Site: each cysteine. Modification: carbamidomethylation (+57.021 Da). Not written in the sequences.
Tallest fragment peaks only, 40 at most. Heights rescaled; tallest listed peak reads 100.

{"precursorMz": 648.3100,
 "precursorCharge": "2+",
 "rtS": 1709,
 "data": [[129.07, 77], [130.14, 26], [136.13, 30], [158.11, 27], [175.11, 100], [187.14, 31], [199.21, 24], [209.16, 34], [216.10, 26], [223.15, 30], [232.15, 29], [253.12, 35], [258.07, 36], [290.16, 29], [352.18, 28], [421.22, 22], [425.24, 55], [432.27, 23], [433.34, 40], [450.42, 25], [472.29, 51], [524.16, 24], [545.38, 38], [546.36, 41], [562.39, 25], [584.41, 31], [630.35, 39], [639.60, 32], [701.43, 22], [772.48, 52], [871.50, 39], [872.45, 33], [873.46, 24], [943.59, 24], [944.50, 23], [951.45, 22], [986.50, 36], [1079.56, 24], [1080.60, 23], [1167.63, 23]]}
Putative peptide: GDHDVAFEHLR, 99%
Modifications: none
Chemical formula: C56H82N18O18
Monoisotopic mass: 1294.6054 Da
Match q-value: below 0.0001
Measured neutral mass: 1294.605 Da
Order not fixed by the main ion series: G1-D2, F7-E8, H9-L10
Annotated peaks:
175.11: y1
425.24: y3
772.48: y6
871.50: y7
986.50: y8
639.60: parent-18^2
158.11: y1-17
562.39: y9^2
524.16: b5
701.43: y5

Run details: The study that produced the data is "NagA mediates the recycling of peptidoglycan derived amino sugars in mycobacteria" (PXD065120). The sample derives from Mycolicibacterium smegmatis. Conditions of this sample: material: whole cells; medium: Middlebrook 7H9; time: mid-exponential phase (OD600 0.8); genotype: nagA deletion mutant. The digesting enzyme was trypsin. Mass spectrometer: Orbitrap Fusion. MS2 resolution: low (0.5 m/z tolerance).